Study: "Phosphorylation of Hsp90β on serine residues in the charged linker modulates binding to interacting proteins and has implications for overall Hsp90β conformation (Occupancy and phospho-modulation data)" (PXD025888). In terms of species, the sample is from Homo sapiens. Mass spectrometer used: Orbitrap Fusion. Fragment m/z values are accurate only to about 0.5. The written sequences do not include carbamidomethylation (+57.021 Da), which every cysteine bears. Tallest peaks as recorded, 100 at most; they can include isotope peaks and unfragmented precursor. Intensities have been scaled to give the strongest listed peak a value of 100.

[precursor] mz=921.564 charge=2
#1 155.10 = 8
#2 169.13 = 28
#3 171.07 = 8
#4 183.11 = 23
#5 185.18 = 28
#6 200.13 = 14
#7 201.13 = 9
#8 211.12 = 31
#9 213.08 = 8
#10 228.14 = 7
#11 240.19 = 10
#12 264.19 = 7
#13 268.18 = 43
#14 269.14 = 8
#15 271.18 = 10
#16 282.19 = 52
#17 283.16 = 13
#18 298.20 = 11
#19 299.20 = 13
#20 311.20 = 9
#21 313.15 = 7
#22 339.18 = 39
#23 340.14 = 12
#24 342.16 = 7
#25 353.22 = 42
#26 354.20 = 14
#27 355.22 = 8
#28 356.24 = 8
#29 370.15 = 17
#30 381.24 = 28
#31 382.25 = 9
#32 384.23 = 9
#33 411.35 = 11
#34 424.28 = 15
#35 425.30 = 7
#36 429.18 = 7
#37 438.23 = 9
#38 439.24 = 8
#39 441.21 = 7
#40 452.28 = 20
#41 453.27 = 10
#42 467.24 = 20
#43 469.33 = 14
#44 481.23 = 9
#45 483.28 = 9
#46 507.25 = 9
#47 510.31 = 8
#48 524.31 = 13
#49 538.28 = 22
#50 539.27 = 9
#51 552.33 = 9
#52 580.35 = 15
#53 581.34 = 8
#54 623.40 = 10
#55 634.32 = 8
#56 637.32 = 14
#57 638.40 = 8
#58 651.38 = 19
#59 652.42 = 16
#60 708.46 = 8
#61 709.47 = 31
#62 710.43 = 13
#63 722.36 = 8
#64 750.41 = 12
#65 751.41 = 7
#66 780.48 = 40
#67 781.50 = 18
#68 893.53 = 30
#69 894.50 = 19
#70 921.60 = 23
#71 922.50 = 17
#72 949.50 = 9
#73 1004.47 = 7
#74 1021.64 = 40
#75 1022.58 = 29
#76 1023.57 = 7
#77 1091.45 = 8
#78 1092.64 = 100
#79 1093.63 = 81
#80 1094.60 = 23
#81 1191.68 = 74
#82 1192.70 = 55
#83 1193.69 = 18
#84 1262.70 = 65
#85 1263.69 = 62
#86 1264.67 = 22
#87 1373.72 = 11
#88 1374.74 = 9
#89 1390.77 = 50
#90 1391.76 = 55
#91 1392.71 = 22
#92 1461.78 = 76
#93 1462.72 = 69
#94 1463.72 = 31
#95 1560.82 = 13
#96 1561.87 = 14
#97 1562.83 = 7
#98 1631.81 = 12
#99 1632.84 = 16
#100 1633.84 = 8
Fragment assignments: 183.11: a2 | 185.18: y1 | 211.12: b2 | 264.19: b3-H2O | 282.19: b3 | 298.20: y2 | 353.22: a4 | 381.24: b4 | 382.25: b4+i | 411.35: y3 | 424.28: a5 | 452.28: b5 | 524.31: y4 | 552.33: a6 | 580.35: b6 | 623.40: a7 | 634.32: b7-NH3 | 651.38: b7 | 652.42: y5 | 709.47: y6 | 710.43: y6+i | 722.36: a8 | 750.41: b8 | 751.41: b8+i | 780.48: y7 | 781.50: y7+i | 893.53: y8 | 894.50: y8+i | 949.50: b10 | 1004.47: y9-NH3 | 1021.64: y9 | 1022.58: y9+i | 1092.64: y10 | 1093.63: y10+i | 1191.68: y11 | 1192.70: y11+i | 1262.70: y12 | 1263.69: y12+i | 1390.77: y13 | 1391.76: y13+i | 1461.78: y14 | 1462.72: y14+i | 1560.82: y15 | 1561.87: y15+i
Call: LPAVAQAVAQLAGQLLIR[Label:13C(6)15N(4)] (99%)
PTMs: a heavy SILAC label on R18 | Matched intensity: 65% | Bonds covered: 16 of 17 | From protein: Transferrin receptor protein 2 (TFR2, Q9UP52) | Residues whose order the peaks leave open: L1-P2